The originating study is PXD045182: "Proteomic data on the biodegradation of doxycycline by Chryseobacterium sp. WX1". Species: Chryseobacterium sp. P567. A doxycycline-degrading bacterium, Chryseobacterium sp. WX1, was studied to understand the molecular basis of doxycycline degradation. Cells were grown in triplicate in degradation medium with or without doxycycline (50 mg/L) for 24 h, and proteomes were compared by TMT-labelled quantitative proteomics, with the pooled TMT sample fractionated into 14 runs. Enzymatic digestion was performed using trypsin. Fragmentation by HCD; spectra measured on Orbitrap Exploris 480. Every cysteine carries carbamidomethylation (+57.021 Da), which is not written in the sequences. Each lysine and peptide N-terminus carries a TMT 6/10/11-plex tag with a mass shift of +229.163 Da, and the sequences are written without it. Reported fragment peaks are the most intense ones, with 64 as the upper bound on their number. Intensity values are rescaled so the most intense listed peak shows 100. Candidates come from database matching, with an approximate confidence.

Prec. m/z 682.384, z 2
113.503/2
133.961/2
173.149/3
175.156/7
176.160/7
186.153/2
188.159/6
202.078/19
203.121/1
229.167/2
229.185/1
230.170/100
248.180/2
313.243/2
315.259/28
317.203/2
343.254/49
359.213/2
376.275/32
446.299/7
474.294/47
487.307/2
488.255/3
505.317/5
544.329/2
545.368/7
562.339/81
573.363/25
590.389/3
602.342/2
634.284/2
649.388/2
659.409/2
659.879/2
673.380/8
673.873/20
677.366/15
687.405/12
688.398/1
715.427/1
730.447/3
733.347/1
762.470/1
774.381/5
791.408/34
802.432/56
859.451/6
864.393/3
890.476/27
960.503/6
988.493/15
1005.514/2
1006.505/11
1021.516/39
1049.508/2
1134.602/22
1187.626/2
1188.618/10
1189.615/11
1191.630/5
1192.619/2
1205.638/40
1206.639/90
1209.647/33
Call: LMVNDGEK (0.99)
Formula: C53[13C]8H104N12[15N]2O18S
Explained intensity: 67%
Bonds covered: 7 of 7
Measured neutral mass: 1362.753 Da
Termini: one end was not made by the enzyme
Residues whose order the peaks leave open: none
Marked peaks: 230.170 [cleaved tag], 315.259 [a1], 343.254 [b1], 376.275 [y1], 446.299 [a2], 474.294 [b2], 487.307 [y2-H2O], 505.317 [y2], 544.329 [y3-H2O], 545.368 [a3], 562.339 [y3], 573.363 [b3], 659.409 [a4], 673.380 [prec-H2O^2], 673.873 [prec-NH3^2], 677.366 [y4], 687.405 [b4], 774.381 [y5-NH3], 791.408 [y5], 802.432 [b5], 859.451 [b6], 890.476 [y6], 960.503 [a7], 988.493 [b7], 1021.516 [y7]